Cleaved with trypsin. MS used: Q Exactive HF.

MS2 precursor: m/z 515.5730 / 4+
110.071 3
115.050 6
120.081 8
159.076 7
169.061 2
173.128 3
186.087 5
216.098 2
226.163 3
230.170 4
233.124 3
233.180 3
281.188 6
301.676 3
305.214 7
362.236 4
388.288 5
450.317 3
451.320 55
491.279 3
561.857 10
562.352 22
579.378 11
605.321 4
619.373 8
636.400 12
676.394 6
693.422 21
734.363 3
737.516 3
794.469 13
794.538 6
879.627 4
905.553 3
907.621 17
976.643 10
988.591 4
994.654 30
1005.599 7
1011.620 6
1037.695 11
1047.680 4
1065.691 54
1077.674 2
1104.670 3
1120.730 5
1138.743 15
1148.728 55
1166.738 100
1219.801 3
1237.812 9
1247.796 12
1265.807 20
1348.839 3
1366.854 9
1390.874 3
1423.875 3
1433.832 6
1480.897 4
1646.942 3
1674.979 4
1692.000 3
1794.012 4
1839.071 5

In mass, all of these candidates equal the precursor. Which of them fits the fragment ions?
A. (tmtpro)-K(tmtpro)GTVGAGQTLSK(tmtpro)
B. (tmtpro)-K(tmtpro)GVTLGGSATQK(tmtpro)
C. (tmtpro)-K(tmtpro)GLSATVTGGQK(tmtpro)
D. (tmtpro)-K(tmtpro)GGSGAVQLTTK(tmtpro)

Choice C ((tmtpro)-K(tmtpro)GLSATVTGGQK(tmtpro)).

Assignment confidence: very strong, 99%
Peak assignments:
b6: 1166.738
y1: 451.320
b6-H2O: 1148.728
b5: 1065.691
b4: 994.654
y2-NH3: 562.352
y4: 693.422
b7: 1265.807
b3: 907.621
a6: 1138.743
y5: 794.469
y3: 636.400
b7-H2O: 1247.796
a5: 1037.695
y2: 579.378
b4-H2O: 976.643
a7: 1237.812
b8: 1366.854
y3-NH3: 619.373
internal SA: 159.076
whole tag: 305.214
internal GG: 115.050
y4-NH3: 676.394
b2: 794.538
internal GQ: 186.087
b5-H2O: 1047.680
a3: 879.627
b10: 1480.897
b9: 1423.875
y1 2+: 226.163
b8-H2O: 1348.839
b1: 737.516
internal TGG: 216.098